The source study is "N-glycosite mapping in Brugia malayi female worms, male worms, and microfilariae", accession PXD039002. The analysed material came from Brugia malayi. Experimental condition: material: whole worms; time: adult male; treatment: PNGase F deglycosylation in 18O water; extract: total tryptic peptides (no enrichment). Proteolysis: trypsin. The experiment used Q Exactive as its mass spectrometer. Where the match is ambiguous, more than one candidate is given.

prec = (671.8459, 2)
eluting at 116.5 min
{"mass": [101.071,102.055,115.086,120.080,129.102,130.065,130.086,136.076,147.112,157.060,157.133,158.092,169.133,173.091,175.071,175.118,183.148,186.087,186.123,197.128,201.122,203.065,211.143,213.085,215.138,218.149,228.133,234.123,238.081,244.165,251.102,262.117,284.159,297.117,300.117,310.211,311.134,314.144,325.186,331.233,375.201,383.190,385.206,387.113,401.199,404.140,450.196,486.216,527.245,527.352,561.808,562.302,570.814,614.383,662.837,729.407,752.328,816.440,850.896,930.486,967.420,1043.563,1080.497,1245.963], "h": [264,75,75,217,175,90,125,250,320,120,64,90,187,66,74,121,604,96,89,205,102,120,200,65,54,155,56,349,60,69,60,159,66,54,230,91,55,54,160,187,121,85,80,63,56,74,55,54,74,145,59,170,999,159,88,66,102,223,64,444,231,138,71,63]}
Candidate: SDPLNSDSPVLAK
Certainty: very strong
Runners-up: nothing close
PTMs: none | Calculated monoisotopic mass: 1341.6776 Da | Error: -0.3 ppm | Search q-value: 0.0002 | Source protein: non-specific serine/threonine protein kinase (bma-unc-22, A0A0K0JSP5) | Position in protein: 3932-3944 | Order not shown by the fragments: S1-D2, P9-V10
Annotated peaks:
* 570.81 = y11++
* 183.15 = int PL-CO
* 930.49 = y9
* 147.11 = y1
* 300.12 = b3
* 816.44 = y8
* 197.13 = int PV
* 211.14 = int PL
* 169.13 = int PV-CO
* 331.23 = y3
* 129.10 = y1-H2O
* 562.30 = y11-NH3++
* 325.19 = int PLN
* 614.38 = y6
* 218.15 = y2
* 527.35 = y5
* 1043.56 = y10
* 130.09 = y1-NH3
* 203.07 = b2
* 201.12 = y2-NH3
* 310.21 = int PVL
* 662.84 = parent-H2O++
* 527.25 = b5
* 175.07 = a2
* 404.14 = int NSDS
* 729.41 = y7
* 284.16 = int SPV
* 213.09 = int DP
* 561.81 = y11-H2O++
* 228.13 = int LN